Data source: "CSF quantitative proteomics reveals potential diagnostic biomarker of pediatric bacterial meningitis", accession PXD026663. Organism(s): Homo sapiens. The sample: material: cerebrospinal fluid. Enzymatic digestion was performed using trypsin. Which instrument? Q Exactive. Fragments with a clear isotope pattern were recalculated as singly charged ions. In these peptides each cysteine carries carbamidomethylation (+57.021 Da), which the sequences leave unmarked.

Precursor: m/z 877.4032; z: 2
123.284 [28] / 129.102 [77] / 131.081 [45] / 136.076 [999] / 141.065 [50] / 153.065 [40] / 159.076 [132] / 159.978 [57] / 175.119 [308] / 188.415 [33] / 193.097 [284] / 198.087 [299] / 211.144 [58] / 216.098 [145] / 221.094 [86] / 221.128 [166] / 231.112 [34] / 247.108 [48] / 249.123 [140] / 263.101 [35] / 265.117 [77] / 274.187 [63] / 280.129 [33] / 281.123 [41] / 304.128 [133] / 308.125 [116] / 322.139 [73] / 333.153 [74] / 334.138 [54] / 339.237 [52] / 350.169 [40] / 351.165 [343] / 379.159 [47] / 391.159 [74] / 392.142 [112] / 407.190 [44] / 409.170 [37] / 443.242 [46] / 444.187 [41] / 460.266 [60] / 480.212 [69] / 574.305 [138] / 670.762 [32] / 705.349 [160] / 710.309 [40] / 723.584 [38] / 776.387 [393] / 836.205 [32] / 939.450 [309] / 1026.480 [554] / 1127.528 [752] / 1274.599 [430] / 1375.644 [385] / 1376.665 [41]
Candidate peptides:
  ASGYTFTSYAMNWVR (confidence 0.99)
Theoretical neutral mass: 1752.7930 Da
Share of listed intensity explained: 83%
Protein's organism: Homo sapiens
Measured neutral mass: 1752.792 Da
Residues whose order the peaks leave open: A1-S2
What each peak is:
- 136.076: Imm-Y
- 1127.528: y9
- 1026.480: y8
- 1274.599: y10
- 776.387: y6
- 1375.644: y11
- 351.165: a4
- 939.450: y7
- 175.119: y1
- 198.087: b3-H2O
- 221.128: TF-CO internal
- 705.349: y5
- 216.098: b3
- 249.123: TF internal
- 574.305: y4
- 304.128: GYT-H2O internal
- 159.076: b2
- 308.125: SGY internal
- 265.117: YT internal
- 322.139: GYT internal
- 480.212: b5
- 274.187: y2
- 460.266: y3
- 141.065: b2-H2O
- 247.108: YT-H2O internal
- 379.159: b4
- 443.242: y3-NH3
- 131.081: a2
- 350.169: TFT internal
- 710.309: b7-H2O
- 409.170: SGYT internal
- 231.112: TF-H2O internal